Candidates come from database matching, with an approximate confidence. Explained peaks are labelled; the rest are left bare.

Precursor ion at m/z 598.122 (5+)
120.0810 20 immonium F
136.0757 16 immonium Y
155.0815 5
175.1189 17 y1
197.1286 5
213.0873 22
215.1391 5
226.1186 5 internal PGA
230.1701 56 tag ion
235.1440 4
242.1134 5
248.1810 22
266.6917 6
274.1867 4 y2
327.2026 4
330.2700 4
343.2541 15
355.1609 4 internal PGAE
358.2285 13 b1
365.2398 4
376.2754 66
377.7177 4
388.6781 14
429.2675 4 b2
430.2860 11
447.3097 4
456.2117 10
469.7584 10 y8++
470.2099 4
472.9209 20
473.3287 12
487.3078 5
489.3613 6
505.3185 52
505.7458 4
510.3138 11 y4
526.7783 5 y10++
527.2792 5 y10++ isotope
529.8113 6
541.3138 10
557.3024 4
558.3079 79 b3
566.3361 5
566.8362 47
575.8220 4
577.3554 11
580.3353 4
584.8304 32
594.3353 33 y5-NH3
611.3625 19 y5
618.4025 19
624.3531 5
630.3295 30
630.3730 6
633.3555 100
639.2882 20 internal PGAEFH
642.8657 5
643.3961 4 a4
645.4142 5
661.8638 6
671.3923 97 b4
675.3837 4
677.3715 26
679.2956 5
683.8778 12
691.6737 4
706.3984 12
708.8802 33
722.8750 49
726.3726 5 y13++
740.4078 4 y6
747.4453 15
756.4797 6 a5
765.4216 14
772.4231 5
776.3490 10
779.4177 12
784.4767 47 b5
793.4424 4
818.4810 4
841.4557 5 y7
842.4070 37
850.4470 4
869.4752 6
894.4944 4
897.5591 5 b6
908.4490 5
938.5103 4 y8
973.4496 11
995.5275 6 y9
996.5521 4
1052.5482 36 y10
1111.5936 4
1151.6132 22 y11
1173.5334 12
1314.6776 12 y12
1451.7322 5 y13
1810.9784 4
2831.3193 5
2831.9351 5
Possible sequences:
  [TMT6plex]-QAELLLPGAEFHHYVGGPTETHVVR | 0.99
Modified residues: a TMT 6/10/11-plex tag on the N-terminus; Matched intensity: 39%; Bonds covered: 18 of 24; Protein match: Tripeptidyl-peptidase 1 (TPP1, O14773); Taxon: Homo sapiens; Measured neutral mass: 2985.574 Da

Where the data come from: Sample species: Homo sapiens. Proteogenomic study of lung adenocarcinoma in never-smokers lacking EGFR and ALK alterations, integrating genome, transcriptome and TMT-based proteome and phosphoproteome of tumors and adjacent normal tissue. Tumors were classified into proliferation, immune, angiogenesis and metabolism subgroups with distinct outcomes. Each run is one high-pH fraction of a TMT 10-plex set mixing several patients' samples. Proteins were cut into peptides with trypsin. These are HCD spectra acquired on Q Exactive.